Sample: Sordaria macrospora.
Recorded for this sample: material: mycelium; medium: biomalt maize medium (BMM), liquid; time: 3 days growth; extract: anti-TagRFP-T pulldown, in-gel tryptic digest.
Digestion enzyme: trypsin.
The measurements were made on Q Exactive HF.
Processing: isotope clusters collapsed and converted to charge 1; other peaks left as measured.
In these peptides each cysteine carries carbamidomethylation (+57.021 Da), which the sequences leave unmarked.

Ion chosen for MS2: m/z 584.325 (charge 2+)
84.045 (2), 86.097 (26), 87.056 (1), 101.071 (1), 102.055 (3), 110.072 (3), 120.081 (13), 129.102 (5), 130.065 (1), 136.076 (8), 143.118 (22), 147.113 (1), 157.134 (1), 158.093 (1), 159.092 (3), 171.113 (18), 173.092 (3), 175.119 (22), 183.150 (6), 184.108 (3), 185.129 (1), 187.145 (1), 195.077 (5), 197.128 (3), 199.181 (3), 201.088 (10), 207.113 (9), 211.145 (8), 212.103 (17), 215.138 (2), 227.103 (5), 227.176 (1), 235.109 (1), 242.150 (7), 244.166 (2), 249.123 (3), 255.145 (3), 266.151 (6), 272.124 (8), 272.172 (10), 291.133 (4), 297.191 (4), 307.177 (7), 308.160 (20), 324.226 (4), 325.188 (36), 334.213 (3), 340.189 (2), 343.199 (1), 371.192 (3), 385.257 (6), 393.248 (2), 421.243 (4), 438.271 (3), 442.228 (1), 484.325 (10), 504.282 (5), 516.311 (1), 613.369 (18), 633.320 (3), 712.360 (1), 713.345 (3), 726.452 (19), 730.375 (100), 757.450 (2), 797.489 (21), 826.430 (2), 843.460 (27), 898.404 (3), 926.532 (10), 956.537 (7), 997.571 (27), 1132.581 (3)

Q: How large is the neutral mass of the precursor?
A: By the relation M = (m/z − 1.00728) × 2, M is 1166.635 Da.

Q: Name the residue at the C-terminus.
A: R (arginine).

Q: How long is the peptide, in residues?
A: Number of residues: 10.

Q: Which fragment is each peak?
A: y1 +R = 175.119, y4 +ITD = 504.282, y5 +E = 633.320, y6 +P = 730.375, y7 +L = 843.460, y8 +L = 956.537, b2 +NP = 212.103, b3 +L = 325.188, b4 +L = 438.271, y1-NH3 = 158.093, y6-H2O = 712.360, y6-NH3 = 713.345, y7-NH3 = 826.430, b2-NH3 = 195.077, b3-H2O = 307.177, b3-NH3 = 308.160, b4-NH3 = 421.243, a1 = 87.056, a2 = 184.108, a3 = 297.191, int PL-CO = 183.150, int IT-CO = 187.145, int IT-H2O = 197.128, int LL-CO = 199.181, int PL = 211.145, int IT = 215.138, int PE = 227.103, int LL = 227.176, int PLL = 324.226, int LPE = 340.189, immonium E-H2O = 84.045, immonium L/I = 86.097, immonium E = 102.055

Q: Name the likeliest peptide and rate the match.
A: NPLLPEITDR (confidence 99%)

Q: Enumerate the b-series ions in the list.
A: b2, b3 and b4.

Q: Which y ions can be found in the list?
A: y1, y4, y5, y6, y7 and y8.